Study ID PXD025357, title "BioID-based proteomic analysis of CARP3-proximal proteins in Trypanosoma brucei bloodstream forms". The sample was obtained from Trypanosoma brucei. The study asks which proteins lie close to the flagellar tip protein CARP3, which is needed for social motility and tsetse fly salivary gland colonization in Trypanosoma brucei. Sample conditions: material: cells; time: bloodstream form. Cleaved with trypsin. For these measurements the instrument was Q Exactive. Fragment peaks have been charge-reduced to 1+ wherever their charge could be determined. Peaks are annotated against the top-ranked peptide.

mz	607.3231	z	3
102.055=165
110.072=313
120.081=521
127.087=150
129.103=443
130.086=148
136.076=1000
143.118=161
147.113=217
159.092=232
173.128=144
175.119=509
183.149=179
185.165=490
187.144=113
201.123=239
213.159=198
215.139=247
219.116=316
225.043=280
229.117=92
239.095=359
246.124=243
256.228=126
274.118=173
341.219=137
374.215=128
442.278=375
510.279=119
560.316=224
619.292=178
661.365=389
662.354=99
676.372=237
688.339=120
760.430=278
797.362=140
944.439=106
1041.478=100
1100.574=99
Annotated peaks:
y1: 175.119
y3: 374.215
y5: 560.316
y6: 661.365
y7: 760.430
b2: 201.123
a2: 173.128
imm F: 120.081
Matches:
1. LSDGDKFPSIVTSVAQR | very likely
Mods: none
Chemical formula: C79H130N22O27
Calculated monoisotopic mass: 1818.9476 Da
Error: -0.1 ppm
Intensity explained: 25%
Backbone bonds with an ion: 6 of 16
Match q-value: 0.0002
Protein's organism: Trypanosoma brucei
Precursor neutral mass: 1818.947 Da
Residues whose order the peaks leave open: L1-S2, D3-I10, S13-V14, A15-Q16